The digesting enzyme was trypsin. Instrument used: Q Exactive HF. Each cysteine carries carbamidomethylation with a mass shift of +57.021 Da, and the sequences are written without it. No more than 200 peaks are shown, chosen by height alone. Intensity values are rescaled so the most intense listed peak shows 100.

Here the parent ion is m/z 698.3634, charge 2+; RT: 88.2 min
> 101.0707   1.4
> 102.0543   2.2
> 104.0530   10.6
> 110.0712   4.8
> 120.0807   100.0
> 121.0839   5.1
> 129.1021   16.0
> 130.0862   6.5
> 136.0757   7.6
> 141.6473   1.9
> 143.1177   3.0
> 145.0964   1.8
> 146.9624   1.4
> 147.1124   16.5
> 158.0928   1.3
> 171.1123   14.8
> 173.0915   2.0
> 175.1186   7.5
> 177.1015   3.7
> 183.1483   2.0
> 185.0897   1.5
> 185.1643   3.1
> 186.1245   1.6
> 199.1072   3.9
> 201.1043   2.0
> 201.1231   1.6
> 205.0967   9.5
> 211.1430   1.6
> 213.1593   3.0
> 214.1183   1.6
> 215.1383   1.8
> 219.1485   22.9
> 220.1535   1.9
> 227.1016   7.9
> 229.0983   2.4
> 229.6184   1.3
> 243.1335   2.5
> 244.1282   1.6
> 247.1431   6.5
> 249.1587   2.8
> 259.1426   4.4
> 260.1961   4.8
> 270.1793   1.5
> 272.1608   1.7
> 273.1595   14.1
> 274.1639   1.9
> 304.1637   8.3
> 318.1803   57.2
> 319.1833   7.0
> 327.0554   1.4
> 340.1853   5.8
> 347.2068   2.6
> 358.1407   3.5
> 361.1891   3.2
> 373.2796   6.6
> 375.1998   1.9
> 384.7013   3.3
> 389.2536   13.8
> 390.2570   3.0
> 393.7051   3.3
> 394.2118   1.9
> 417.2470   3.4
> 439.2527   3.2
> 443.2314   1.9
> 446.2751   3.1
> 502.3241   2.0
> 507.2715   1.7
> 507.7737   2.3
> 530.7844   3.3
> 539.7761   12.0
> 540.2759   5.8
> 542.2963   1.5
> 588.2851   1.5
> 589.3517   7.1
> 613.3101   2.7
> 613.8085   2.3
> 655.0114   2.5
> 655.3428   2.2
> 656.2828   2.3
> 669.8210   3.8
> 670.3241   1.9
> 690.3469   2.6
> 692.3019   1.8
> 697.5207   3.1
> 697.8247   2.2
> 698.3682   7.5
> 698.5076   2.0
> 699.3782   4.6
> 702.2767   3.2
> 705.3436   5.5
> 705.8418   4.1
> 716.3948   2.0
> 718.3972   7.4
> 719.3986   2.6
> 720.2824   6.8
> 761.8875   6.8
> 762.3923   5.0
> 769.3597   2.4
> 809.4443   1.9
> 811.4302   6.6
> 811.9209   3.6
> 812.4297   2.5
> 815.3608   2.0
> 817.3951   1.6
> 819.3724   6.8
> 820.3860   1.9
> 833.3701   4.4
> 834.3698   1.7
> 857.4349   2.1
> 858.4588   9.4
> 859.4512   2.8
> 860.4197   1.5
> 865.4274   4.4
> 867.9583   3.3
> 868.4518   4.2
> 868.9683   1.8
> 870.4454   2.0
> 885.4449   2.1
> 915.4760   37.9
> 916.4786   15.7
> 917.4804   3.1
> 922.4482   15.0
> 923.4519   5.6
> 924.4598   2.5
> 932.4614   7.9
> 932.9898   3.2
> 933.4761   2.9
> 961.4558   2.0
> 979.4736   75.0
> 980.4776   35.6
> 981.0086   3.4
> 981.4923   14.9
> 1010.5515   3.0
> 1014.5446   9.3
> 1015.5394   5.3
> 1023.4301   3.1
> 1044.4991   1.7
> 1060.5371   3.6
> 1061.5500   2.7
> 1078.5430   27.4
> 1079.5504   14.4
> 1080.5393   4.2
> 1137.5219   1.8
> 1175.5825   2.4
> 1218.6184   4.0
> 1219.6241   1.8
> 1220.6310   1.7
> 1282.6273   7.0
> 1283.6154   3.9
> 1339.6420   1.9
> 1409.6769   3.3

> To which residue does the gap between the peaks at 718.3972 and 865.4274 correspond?
Observed 147.0302, residue mass 147.0354, matched to methionine (M) with oxidation.

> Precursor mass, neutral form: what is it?
The value is 1394.712 Da, the product of (m/z − 1.00728) and 2.

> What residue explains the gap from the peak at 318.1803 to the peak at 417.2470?
A gap of 99.0667 fits valine (V), residue mass 99.0684.

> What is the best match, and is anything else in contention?
* IGFVGGM[+15.9949]ESELIK, 0.99

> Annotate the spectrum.
y1 147.1124
y2 260.1961
y3 373.2796
y4 502.3241
y5 589.3517
y6 718.3972
y7 865.4274
y8 922.4482
y9 979.4736
y10 1078.5430
y10²⁺ 539.7761
y11²⁺ 613.3101
y12 1282.6273
b2 171.1123
b3 318.1803
b4 417.2470
b10 1023.4301
y1-H2O 129.1021
y1-NH3 130.0862
y8-CH4SO 858.4588
y9-CH4SO 915.4760
y9-H2O 961.4558
y10-CH4SO 1014.5446
y10-H2O 1060.5371
y10-CH4SO²⁺ 507.7737
a2 143.1177
a4 389.2536
int. GF-CO 177.1015
int. GF 205.0967
int. VGG 214.1183
int. EL-CO 215.1383
int. FV-CO 219.1485
int. EL 243.1335
int. FV 247.1431
int. GFV 304.1637
int. GFVG 361.1891
Imm-E 102.0543
Imm-M 104.0530
Imm-F 120.0807
Imm-F 13C 121.0839
int. FV-CO 13C 220.1535
b3 13C 319.1833
a4 13C 390.2570
y10²⁺ 13C 540.2759
y11²⁺ 13C 613.8085
y6 13C 719.3986
y9-CH4SO 13C 916.4786
y8 13C 923.4519
y8 13C2 924.4598
y9 13C 980.4776
y10-CH4SO 13C 1015.5394
y10 13C 1079.5504
Further peaks fit a co-eluting peptide: MPELVIAYDKLEEEKER [z=3] - y1 175.1186, b2 229.0983, b3 358.1407, b8 917.4804, y7 932.4614, y9 1175.5825